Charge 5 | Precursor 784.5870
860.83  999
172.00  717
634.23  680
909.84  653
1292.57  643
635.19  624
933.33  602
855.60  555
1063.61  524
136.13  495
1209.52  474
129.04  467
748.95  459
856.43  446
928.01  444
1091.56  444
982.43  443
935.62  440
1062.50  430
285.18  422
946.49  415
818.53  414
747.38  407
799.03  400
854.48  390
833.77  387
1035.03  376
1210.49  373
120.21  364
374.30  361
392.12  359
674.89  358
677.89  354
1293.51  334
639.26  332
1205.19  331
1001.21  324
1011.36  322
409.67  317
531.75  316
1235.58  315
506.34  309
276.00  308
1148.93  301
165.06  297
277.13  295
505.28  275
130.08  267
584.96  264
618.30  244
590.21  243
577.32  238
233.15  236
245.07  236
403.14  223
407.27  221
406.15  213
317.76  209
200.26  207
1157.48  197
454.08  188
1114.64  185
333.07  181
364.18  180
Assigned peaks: y3 (406.15) | y4 (505.28) | y5 (634.23) | y5++ (317.76) | y6 (747.38) | y6++ (374.30) | y7 (818.53) | y7++ (409.67) | y8 (933.33) | y9 (1062.50) | y9++ (531.75) | y10 (1209.52) | b2 (172.00) | b5 (577.32) | b7++ (403.14) | y1-H2O (129.04) | b3 or y2-H2O (285.18) | imm. F (120.21) | imm. Y (136.13) | y10 13C (1210.49)
Interpretation: GNLYELDGRKPFPVNHGQTNEETLFEDAIEVCRK
Match probability: 90%
Modified residues: none | Molecular formula: C171H264N48O56S | Calculated mass: 3917.9007 Da | Share of listed intensity explained: 33% | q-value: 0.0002 | Source protein: Ubiquitin carboxyl-terminal hydrolase (uchl3.L, Q5XHE2) | Precursor neutral mass: 3917.899 Da

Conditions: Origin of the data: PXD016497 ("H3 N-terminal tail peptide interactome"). Sample organism: Xenopus laevis. Recorded for this sample: material: egg extract; extract: biotinylated H3.3 N-terminal tail peptide pull-down, streptavidin beads. The proteins underwent trypsin digestion. Fragmentation: HCD; instrument: Orbitrap Fusion. Fragments were measured at unit resolution, so match them within 0.5 m/z.